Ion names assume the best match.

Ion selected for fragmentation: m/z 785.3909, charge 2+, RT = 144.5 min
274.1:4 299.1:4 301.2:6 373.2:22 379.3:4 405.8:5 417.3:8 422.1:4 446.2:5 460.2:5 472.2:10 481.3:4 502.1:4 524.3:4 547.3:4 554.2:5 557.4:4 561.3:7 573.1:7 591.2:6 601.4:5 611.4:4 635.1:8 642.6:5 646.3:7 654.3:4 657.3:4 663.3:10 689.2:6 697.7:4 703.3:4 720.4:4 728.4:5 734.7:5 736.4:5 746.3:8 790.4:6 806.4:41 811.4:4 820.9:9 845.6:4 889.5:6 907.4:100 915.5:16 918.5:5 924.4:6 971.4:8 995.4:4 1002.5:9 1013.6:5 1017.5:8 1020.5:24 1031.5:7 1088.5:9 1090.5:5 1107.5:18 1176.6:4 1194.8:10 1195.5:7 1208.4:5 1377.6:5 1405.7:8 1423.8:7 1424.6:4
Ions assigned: y6+ (646.3), y7+ +C(cam) (806.4), y8+ +T (907.4), y9+ +L (1020.5), y10+ +S (1107.5), y10++ (554.2), b6+ (663.3), b8+ +TC(cam) (924.4), y8-H2O+ (889.5), y9-H2O+ (1002.5), y10-NH3+ (1090.5), y11-H2O+ (1176.6), b7-H2O+ (746.3), b13-H2O+ (1405.7), a7+ (736.4)
Call: LDFSSLTC(cam)DDAVVK (fairly high)
Mods: carbamidomethylation on C8; Calculated mass: 1568.7392 Da; Mass error: +17.8 ppm; Bonds covered: 5 of 13; Observed mass: 1568.767 Da; Residues the ladder does not order: L1-S4, D9-K14

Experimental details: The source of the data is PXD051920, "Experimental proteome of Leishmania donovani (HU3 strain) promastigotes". Species: Leishmania donovani. Sample details: strain: HU3; material: promastigote cells; time: mid-logarithmic growth phase; medium: RPMI with 10% fetal bovine serum and hemin. Proteolysis was carried out with trypsin. Instrument = LTQ Orbitrap Velos. Fragment masses are of low resolution, good to about 0.5 m/z.